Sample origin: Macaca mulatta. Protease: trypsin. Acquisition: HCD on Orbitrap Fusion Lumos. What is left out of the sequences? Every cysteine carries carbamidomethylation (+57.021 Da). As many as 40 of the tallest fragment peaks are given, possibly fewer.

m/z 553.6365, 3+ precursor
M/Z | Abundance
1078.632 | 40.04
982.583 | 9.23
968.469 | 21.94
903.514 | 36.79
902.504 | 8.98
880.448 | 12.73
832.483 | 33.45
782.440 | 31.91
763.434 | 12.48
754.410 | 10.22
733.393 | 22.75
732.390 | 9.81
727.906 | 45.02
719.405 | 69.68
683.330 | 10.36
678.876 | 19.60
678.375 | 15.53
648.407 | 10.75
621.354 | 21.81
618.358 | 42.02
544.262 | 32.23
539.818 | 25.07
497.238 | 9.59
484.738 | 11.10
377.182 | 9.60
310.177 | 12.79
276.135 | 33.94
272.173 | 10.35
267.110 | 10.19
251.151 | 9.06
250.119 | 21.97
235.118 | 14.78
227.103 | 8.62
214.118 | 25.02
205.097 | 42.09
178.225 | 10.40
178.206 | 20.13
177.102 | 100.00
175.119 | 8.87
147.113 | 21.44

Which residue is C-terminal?
K = lysine.

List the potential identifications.
* GFVNYPAKPVLYYK - 99%

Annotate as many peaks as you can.
147.113: y1
310.177: y2
782.440: y6
1078.632: y9
539.818: y9^2
621.354: y10^2
678.375: y11^2
727.906: y12^2
205.097: b2
177.102: a2
214.118: internal VN
377.182: internal VNY
678.876: y11^2+i